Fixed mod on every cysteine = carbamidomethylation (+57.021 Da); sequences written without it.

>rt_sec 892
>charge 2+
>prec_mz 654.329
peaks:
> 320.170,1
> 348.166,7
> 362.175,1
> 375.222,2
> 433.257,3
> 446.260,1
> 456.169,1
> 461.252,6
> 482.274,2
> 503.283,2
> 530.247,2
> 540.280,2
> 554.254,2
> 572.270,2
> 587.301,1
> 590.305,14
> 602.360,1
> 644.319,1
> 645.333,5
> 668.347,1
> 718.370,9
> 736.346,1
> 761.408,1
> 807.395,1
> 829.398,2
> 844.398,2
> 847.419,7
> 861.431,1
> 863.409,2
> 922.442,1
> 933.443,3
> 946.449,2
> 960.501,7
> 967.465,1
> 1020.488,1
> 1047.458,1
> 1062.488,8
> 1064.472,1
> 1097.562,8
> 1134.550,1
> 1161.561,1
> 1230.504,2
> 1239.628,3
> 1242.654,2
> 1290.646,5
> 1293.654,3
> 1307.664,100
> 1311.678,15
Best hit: unassigned
Precursor neutral mass: 1306.643 Da

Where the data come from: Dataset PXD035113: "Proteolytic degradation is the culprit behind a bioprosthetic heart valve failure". Biological source: Homo sapiens. Protease used: trypsin. MS used: maXis.